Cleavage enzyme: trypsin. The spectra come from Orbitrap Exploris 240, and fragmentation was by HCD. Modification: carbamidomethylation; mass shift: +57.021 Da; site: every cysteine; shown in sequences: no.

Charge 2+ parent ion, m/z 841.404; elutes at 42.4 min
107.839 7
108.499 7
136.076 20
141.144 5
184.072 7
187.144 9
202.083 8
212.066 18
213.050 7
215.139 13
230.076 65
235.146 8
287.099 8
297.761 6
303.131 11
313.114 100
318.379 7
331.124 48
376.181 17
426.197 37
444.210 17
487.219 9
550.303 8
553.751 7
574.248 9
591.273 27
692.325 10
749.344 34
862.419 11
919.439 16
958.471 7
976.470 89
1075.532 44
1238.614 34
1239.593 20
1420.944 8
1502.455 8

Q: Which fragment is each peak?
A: y3 +NDK 376.181 | y5 +SQ 591.273 | y6 +T 692.325 | y7 +G 749.344 | y8 +L 862.419 | y9 +G 919.439 | y10 +G 976.470 | y11 +V 1075.532 | y12 +Y 1238.614 | b2 +ND 230.076 | b3 +T 331.124 | b4 +I 444.210 | y4-NH3 487.219 | y5-NH3 574.248 | y10-H2O 958.471 | b2-H2O 212.066 | b2-NH3 213.050 | b3-H2O 313.114 | b4-H2O 426.197 | a2 202.083 | a3 303.131 | internal TI-CO 187.144 | internal TI 215.139 | Imm-Y 136.076

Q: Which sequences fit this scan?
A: NDTIYVGGLGTSQNDK (prob. 99%)

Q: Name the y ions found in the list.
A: y3, y5, y6, y7, y8, y9, y10, y11 and y12.